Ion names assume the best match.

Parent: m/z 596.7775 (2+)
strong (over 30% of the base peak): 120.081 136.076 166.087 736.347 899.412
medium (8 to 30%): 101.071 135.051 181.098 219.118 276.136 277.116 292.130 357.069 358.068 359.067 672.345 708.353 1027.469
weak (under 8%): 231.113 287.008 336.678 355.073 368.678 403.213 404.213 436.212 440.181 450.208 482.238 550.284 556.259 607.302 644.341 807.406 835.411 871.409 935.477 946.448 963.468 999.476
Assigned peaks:
m/z 166.087: y1 +F
m/z 946.448: y7
m/z 403.213: b3 +M[Oxidation]VR
m/z 550.284: b4 +F
m/z 607.302: b5 +G
m/z 736.347: b6 +E
m/z 368.678: b6++
m/z 899.412: b7 +Y
m/z 450.208: b7++
m/z 1027.469: b8 +Q
m/z 276.136: y2-H2O
m/z 277.116: y2-NH3
m/z 440.181: y3-NH3
m/z 672.345: b6-CH4SO
m/z 835.411: b7-CH4SO
m/z 963.468: b8-CH4SO
m/z 219.118: a2
m/z 708.353: a6
m/z 999.476: a8
m/z 292.130: YQ internal
m/z 101.071: Imm-Q
m/z 120.081: Imm-F
m/z 136.076: Imm-Y
Call: M[Oxidation]VRFGEYQF - 99%
Mods: oxidation on M1
Molecular formula: C55H77N13O15S
Precursor error: +1.8 ppm
Matched intensity: 77%
Backbone bonds with an ion: 7 of 8
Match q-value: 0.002
Stretches of unproven order: M1-V2

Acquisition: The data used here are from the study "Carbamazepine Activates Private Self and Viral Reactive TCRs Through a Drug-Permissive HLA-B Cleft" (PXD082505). Sample origin: Homo sapiens. Conditions of this sample: strain: 721.221 B-lymphoblastoid cell line (monoallelic HLA); material: cells; genotype: HLA-B*15:02; treatment: no drug; extract: HLA class I-bound peptides (W6/32 immunoprecipitation, acid elution). Keep in mind that nobody digested this sample with a protease before measuring it. Fragmentation: HCD; instrument: Orbitrap Fusion.